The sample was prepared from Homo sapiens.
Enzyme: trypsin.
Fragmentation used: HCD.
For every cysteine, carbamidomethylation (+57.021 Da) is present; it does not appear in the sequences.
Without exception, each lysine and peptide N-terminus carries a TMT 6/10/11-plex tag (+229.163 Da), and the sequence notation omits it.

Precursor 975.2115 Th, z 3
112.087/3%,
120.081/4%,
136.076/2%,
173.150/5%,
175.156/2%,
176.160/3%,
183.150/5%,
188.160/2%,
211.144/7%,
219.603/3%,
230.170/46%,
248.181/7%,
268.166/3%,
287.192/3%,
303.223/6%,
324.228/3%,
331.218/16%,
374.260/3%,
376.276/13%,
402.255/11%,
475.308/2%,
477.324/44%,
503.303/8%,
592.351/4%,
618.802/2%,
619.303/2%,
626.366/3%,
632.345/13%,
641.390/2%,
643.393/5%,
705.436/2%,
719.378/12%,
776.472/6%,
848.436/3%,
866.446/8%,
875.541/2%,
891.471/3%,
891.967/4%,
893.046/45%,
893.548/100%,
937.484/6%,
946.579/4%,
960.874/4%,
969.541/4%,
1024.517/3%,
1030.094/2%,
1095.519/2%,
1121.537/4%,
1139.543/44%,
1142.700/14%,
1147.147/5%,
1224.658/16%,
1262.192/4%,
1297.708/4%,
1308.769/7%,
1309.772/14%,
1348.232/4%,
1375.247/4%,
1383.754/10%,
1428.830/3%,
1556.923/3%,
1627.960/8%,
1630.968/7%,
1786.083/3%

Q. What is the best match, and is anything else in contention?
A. TATESFASDPILYRPVAVALDTK [very strong, 99%]

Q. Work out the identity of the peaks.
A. 112.087 imm(R-NH3); 120.081 imm(F); 136.076 imm(Y); 183.150 int. PI-CO; 211.144 int. PI; 230.170 intact tag; 268.166 int. PVA; 303.223 a1; 324.228 int. PIL; 331.218 b1; 374.260 a2; 376.276 y1; 402.255 b2; 475.308 a3; 477.324 y2; 503.303 b3; 592.351 y3; 632.345 b4; 641.390 y10-NH3²⁺; 643.393 int. PILYR; 705.436 y4; 719.378 b5; 776.472 y5; 848.436 b6-H2O; 866.446 b6; 875.541 y6; 891.471 b14²⁺; 891.967 b14²⁺ iso1; 893.046 y14²⁺; 937.484 b7; 946.579 y7; 969.541 parent-NH3³⁺; 1024.517 b8; 1121.537 b9-H2O; 1139.543 b9; 1142.700 y9

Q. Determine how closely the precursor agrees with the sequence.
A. Using the theoretical m/z of 975.2109, one obtains an error of +0.6 ppm.

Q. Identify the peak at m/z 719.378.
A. At m/z 719.378 the ion is b5, which denotes the first 5 residues (TATES), charge 1+.

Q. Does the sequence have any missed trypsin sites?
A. No missed cleavages.